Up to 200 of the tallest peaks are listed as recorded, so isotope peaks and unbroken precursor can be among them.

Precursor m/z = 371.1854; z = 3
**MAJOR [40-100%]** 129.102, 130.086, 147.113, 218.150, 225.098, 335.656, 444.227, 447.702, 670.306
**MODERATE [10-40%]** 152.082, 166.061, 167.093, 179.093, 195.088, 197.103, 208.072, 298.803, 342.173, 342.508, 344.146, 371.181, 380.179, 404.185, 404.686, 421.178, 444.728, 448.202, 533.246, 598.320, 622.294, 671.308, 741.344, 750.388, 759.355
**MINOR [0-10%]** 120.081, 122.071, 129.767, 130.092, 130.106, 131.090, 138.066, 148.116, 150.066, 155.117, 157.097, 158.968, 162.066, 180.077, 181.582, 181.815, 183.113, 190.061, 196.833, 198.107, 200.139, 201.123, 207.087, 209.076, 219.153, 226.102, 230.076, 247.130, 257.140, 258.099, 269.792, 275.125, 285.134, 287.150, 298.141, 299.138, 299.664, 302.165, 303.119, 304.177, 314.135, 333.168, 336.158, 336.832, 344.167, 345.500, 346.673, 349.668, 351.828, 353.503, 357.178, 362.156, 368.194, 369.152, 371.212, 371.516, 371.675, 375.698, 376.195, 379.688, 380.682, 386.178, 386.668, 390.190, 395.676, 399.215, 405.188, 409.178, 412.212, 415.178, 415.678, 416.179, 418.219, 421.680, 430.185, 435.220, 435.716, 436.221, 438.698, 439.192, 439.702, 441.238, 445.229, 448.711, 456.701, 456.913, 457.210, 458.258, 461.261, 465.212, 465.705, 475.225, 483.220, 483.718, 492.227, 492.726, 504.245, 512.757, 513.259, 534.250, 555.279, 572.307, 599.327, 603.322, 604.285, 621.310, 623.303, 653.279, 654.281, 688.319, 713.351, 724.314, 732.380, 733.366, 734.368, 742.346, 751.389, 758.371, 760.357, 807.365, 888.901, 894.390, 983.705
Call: SHHFRNDAK (prob. 0.99)
Modified residues: none; Formula: C47H70N18O14; Calculated monoisotopic mass: 1110.5319 Da; Explained intensity: 56%; Cleavages seen: 8 of 8; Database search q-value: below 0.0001; Neutral mass: 1110.534 Da
Fragment ions: 120.081: immonium F, 129.102: y1-H2O, 130.086: y1-NH3, 131.090: y1-NH3 M+1, 147.113: y1, 148.116: y1 M+1, 167.093: y3++, 181.582: b3++, 197.103: a2, 198.107: a2 M+1, 200.139: y2-H2O, 201.123: y2-NH3, 207.087: b2-H2O, 218.150: y2, 219.153: y2 M+1, 225.098: b2, 226.102: b2 M+1, 230.076: ND internal, 247.130: HH-CO internal, 257.140: HF-CO internal, 275.125: HH internal, 285.134: HF internal, 302.165: y5++, 304.177: FR internal, 333.168: b5++, 342.173: y8+++, 342.508: y8+++ M+1, 344.146: b3-H2O, 362.156: b3, 375.698: y6++, 376.195: y6++ M+1, 386.178: RND internal, 390.190: b6++, 418.219: FRN internal, 435.220: y7-H2O++, 435.716: y7-NH3++, 436.221: y7-NH3++ M+1, 438.698: b7-H2O++, 439.192: b7-NH3++, 441.238: HFR internal, 444.227: y7++, 444.728: y7++ M+1, 445.229: y7++ M+2, 447.702: b7++, 448.202: b7++ M+1, 483.220: b8++, 483.718: b8++ M+1, 504.245: y8-NH3++, 512.757: y8++, 513.259: y8++ M+1, 533.246: FRND internal, 534.250: FRND internal M+1, 555.279: HFRN internal, 603.322: y5, 732.380: y6-H2O, 733.366: y6-NH3, 734.368: y6-NH3 M+1, 750.388: y6, 751.389: y6 M+1, 894.390: b7

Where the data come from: Digestion protease: trypsin. Spectra were recorded on Orbitrap Exploris 480 using HCD fragmentation.